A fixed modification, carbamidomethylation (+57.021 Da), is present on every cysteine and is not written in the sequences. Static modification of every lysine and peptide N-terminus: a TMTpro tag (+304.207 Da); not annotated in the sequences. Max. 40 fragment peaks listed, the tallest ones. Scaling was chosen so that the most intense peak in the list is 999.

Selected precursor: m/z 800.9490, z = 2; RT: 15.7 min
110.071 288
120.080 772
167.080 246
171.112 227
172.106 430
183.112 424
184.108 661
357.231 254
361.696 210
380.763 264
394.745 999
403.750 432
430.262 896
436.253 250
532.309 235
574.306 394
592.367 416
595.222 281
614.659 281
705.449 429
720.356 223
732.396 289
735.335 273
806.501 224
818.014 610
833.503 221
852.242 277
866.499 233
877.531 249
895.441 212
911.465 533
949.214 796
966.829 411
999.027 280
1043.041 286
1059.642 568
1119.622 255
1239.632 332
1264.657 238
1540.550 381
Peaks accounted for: b3 +SIS (592.367), b4 +I (705.449), b5 +T (806.501), b6 +A (877.531), b8-18 (1059.642), imm(F) (120.080)
Possible peptides:
- SISITALSVQMF [65%]

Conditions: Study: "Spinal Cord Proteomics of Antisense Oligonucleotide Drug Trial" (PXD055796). Organism(s): Homo sapiens. Sample details: run type: fraction series; material: spinal cord tissue; extract: high-pH reversed-phase peptide fraction; fraction: 24. Proteins were subjected to digestion with trypsin. Fragment spectra were generated by HCD and measured on Orbitrap Astral.